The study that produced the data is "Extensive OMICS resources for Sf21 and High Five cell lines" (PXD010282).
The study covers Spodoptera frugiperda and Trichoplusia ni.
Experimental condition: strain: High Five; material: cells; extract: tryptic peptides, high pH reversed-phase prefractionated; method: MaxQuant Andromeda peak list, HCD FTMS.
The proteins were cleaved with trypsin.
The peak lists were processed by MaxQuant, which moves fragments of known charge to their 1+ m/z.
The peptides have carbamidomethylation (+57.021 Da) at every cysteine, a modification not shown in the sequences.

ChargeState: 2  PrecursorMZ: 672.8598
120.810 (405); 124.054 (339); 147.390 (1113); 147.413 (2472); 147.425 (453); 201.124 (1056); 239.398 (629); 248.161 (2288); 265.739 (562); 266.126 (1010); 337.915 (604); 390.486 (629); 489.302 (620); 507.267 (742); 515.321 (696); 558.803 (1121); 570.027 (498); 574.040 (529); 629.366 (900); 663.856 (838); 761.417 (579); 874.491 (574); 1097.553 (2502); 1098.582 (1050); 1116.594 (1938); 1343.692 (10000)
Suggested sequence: EVNQLIREDTK, 90%
Modified residues: none
Calculated mass: 1343.7045 Da
Bond coverage: 4 of 10
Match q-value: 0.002
Precursor neutral mass: 1343.705 Da
Stretches of unproven order: E1-V2, N3-Q4, I6-D9, T10-K11
Assigned peaks: y2 +TK = 248.161, y6 = 761.417, y7 +L = 874.491, y9 +NQ = 1116.594, y9²⁺ = 558.803, b9 = 1097.553, y9-H2O = 1098.582, a2 = 201.124, precursor-H2O²⁺ = 663.856